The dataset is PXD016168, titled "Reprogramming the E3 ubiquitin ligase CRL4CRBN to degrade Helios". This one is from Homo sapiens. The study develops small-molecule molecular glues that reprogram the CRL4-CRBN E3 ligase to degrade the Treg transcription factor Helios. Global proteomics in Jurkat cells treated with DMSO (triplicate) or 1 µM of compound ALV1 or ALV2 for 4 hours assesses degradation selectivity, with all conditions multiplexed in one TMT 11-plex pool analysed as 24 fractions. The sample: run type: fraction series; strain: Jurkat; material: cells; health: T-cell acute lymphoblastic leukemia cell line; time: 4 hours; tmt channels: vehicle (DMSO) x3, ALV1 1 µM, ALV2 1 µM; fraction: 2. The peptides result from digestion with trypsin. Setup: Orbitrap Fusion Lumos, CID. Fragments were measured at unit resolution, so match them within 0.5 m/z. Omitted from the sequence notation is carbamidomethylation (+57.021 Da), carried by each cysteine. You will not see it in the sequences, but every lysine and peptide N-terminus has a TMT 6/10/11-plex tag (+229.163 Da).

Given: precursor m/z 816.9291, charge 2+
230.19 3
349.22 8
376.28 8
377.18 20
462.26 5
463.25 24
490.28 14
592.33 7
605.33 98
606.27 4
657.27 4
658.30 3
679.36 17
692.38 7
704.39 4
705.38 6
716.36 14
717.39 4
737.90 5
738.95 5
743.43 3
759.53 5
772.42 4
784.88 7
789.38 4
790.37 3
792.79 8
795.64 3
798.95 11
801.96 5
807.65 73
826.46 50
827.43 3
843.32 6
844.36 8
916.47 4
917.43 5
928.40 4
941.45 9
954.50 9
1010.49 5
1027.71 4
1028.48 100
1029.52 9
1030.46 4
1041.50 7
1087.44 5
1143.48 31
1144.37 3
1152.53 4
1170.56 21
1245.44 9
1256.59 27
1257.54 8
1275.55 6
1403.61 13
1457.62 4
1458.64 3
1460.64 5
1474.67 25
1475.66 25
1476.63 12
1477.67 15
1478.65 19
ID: FIDSDFSESK, 99%
Mods: only the fixed ones | Chemical formula: C68[13C]8H115N13[15N]2O24 | Error: -0.7 ppm | Species: Homo sapiens | Order not fixed by the main ion series: none
Annotated peaks: 376.28 [y1]; 463.25 [y2]; 592.33 [y3]; 679.36 [y4]; 826.46 [y5]; 941.45 [y6]; 1028.48 [y7]; 1143.48 [y8]; 1256.59 [y9]; 377.18 [b1]; 490.28 [b2]; 605.33 [b3]; 692.38 [b4]; 954.50 [b6]; 1041.50 [b7]; 1170.56 [b8]; 1010.49 [y7-H2O]; 789.38 [b5-H2O]; 1152.53 [b8-H2O]; 349.22 [a1]; 462.26 [a2]; 807.65 [p-H2O^2]; 606.27 [b3 iso1]; 827.43 [y5 iso1]; 1029.52 [y7 iso1]; 1144.37 [y8 iso1]